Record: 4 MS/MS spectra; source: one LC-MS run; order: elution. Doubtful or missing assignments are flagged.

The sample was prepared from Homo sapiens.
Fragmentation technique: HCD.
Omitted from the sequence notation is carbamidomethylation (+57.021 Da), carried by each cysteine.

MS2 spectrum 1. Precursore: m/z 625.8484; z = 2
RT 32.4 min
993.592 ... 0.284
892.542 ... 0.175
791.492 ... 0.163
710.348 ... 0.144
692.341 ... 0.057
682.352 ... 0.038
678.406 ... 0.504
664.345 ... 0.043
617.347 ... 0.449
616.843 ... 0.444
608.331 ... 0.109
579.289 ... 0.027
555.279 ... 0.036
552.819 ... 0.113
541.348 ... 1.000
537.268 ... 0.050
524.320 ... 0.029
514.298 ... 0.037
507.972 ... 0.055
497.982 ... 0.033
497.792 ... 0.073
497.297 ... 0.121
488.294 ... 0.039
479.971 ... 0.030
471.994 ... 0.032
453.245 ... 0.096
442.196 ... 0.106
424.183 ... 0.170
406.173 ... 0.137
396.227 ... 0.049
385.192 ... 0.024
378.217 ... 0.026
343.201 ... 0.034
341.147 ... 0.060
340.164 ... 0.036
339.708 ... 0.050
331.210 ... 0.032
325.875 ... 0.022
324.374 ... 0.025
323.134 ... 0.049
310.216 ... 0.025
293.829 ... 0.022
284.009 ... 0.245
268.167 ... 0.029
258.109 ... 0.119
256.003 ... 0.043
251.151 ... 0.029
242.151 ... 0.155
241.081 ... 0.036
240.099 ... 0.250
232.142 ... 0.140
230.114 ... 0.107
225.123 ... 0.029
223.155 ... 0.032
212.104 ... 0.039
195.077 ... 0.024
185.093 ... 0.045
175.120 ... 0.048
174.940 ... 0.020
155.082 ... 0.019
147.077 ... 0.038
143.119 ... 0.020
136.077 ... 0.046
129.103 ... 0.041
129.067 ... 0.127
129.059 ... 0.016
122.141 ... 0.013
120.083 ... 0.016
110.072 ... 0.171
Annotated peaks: {"y1+": 175.120, "y2+": 232.142, "y3+": 331.210, "y5+": 541.348, "y6+": 678.406, "y6++": 339.708, "y7+": 791.492, "y8+": 892.542, "y9+": 993.592, "y9++": 497.297, "b2+": 258.109, "b6+": 710.348, "y5-NH3+": 524.320, "y9-H2O++": 488.294, "y10-NH3++": 552.819, "b2-H2O+": 240.099, "b2-NH3+": 241.081, "b3-H2O+": 341.147, "b4-H2O+": 442.196, "b5-H2O+": 555.279, "b6-H2O+": 692.341, "a2+": 230.114, "a6+": 682.352, "precursor-H2O++": 616.843, "internal LH-CO": 223.155, "internal LH": 251.151, "internal PLV": 310.216, "internal TTLH": 453.245, "imm H": 110.072, "precursor-H2O++ isotope": 617.347}
Putative peptide: Q[+0.9840]QTTLHPLVGR
Assignment confidence: tentative
Other candidates: QQ[+0.9840]TTLHPLVGR (tentative)
Source protein: Alpha-sarcoglycan (SGCA, Q16586)

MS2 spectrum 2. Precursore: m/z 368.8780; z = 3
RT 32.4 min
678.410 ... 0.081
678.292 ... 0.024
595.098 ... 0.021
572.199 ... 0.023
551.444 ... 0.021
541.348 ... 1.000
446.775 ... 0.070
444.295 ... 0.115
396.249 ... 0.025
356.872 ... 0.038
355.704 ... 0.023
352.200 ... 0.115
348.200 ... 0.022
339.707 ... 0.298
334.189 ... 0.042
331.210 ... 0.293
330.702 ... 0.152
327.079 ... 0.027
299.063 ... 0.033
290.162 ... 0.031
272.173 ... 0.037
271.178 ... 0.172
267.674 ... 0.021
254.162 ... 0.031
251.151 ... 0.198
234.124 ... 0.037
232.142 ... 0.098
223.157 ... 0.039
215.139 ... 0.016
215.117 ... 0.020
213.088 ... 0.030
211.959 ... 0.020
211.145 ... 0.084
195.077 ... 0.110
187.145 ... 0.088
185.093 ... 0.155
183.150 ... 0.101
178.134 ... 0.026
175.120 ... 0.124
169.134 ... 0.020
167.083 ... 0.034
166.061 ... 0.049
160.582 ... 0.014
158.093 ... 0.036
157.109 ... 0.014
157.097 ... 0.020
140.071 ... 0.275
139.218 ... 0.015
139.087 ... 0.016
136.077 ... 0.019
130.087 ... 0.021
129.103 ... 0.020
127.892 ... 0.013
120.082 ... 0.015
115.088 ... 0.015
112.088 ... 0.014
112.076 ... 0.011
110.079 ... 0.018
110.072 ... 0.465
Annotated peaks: {"y1+": 175.120, "y2+": 232.142, "y3+": 331.210, "y4+": 444.295, "y5+": 541.348, "y5++": 271.178, "y6+": 678.410, "y6++": 339.707, "y7++": 396.249, "y8++": 446.775, "b2+": 213.088, "y1-H2O+": 157.109, "y1-NH3+": 158.093, "y2-NH3+": 215.117, "b2-H2O+": 195.077, "a2+": 185.093, "internal VG-CO": 129.103, "internal VG": 157.097, "internal PL-CO": 183.150, "internal TL-CO": 187.145, "internal PL": 211.145, "internal TL": 215.139, "internal LH-CO": 223.157, "internal LH": 251.151, "internal TLH-H2O": 334.189, "internal TLH": 352.200, "imm H": 110.072, "imm R-NH3": 112.088}
Putative peptide: [-17.0265]-QTTLHPLVGR
Assignment confidence: firm
PTMs: cyclisation to pyroglutamate on the N-terminus
Error: +3.1 ppm
Source protein: Alpha-sarcoglycan (SGCA, Q16586)

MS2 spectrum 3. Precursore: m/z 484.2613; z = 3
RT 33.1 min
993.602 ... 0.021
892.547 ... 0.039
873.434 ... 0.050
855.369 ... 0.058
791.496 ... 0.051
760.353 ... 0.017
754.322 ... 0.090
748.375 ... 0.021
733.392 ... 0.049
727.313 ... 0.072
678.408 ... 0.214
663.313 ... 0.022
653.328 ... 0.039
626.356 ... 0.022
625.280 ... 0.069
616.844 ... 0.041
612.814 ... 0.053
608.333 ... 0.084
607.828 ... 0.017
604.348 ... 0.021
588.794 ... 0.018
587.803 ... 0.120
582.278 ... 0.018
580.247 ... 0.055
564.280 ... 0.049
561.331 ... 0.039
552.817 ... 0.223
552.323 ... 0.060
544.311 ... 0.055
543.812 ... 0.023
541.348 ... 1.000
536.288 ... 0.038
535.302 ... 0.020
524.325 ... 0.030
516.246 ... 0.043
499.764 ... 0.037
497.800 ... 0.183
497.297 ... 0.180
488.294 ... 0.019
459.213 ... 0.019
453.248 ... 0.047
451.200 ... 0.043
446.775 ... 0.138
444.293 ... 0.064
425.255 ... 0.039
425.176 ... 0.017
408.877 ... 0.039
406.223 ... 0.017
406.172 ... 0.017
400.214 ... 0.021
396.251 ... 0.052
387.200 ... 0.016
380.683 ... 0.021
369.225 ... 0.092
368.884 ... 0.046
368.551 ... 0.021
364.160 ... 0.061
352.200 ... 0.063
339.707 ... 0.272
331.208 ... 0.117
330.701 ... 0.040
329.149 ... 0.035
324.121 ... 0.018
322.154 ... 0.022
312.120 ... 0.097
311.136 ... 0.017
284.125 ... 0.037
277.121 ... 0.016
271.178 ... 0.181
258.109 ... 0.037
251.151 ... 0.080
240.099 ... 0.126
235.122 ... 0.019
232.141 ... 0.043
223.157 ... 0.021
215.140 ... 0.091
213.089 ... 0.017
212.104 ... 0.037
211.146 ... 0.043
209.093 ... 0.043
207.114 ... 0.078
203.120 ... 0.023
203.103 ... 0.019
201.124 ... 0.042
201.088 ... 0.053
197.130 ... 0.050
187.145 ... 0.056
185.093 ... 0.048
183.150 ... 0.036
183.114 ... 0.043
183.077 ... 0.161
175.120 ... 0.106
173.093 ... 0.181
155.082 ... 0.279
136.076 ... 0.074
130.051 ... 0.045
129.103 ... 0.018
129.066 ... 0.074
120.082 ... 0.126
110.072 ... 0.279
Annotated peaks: {"y1+": 175.120, "y2+": 232.141, "y3+": 331.208, "y4+": 444.293, "y5+": 541.348, "y5++": 271.178, "y6+": 678.408, "y6++": 339.707, "y7+": 791.496, "y7++": 396.251, "y8+": 892.547, "y8++": 446.775, "y9++": 497.297, "b2+": 201.088, "b3+": 329.149, "y5-NH3+": 524.325, "y9-H2O++": 488.294, "y10-H2O++": 552.817, "y11-H2O++": 616.844, "b2-H2O+": 183.077, "b3-H2O+": 311.136, "b3-NH3+": 312.120, "a2+": 173.093, "internal PL-CO": 183.150, "internal TT-H2O": 185.093, "internal TL-CO": 187.145, "internal TL-H2O": 197.130, "internal TT": 203.103, "internal PL": 211.146, "internal TL": 215.140, "internal LH-CO": 223.157, "internal HP": 235.122, "internal LH": 251.151, "internal QQ[+0.9840]": 258.109, "internal TLH": 352.200, "internal TTLH": 453.248, "imm H": 110.072, "y9++ isotope": 497.800}
Putative peptide: EAQQ[+0.9840]TTLHPLVGR
Assignment confidence: tentative
Other candidates: EAQ[+0.9840]QTTLHPLVGR (speculative); EAQQTTLHPLVGR selected as M+1 (speculative)
Source protein: Alpha-sarcoglycan (SGCA, Q16586)

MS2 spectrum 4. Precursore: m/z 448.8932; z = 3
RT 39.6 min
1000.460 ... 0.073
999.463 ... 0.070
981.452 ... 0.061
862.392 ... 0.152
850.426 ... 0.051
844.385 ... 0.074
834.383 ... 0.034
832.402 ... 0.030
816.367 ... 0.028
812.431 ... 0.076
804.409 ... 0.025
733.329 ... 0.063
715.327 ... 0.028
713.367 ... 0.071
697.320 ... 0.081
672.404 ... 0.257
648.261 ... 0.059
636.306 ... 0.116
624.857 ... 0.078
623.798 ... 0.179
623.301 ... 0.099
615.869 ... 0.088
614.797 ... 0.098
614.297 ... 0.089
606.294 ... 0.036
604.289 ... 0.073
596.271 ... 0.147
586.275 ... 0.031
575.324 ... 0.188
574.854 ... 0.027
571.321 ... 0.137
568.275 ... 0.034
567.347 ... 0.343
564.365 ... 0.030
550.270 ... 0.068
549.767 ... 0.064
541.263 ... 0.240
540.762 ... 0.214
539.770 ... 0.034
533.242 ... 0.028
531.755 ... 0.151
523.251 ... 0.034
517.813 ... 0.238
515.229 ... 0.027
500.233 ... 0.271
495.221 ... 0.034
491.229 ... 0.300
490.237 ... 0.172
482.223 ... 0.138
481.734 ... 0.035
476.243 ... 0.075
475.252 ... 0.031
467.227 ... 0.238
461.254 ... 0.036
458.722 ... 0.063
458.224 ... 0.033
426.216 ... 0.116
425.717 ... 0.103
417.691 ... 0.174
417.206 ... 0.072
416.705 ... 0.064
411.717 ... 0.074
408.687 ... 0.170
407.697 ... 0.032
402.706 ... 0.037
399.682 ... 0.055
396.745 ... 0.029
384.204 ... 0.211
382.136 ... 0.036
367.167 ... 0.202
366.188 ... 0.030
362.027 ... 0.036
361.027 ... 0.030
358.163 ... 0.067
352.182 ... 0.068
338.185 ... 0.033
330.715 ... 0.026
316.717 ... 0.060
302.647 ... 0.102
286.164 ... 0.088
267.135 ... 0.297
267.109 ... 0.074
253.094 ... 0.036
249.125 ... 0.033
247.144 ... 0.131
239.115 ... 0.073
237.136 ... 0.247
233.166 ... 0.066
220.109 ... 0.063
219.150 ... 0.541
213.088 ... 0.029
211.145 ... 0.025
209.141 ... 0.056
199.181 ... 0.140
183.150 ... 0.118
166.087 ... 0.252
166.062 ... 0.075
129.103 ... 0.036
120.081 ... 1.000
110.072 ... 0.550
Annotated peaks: {"y1+": 166.087, "y2+": 267.135, "y4+": 533.242, "y5+": 648.261, "y7+": 862.392, "y8+": 999.463, "y8++": 500.233, "y9++": 549.767, "y10++": 623.301, "b2+": 247.144, "b7+": 812.431, "b8++": 475.252, "b9++": 539.770, "y2-H2O+": 249.125, "y4-H2O+": 515.229, "y7-H2O+": 844.385, "y8-H2O+": 981.452, "y8-H2O++": 491.229, "y9-H2O++": 540.762, "y10-H2O++": 614.297, "a2+": 219.150, "internal VHT": 338.185, "internal DHE": 382.136, "internal FVH": 384.204, "internal HTLD": 467.227, "internal LDHE": 495.221, "imm H": 110.072, "imm F": 120.081, "y9-H2O++ isotope": 541.263, "y9++ isotope": 550.270, "y10-H2O++ isotope": 614.797, "y8+ isotope": 1000.460}
Putative peptide: VFVHTLDHETF
Assignment confidence: firm
PTMs: none
Error: +5.0 ppm
Source protein: Alpha-sarcoglycan (SGCA, Q16586)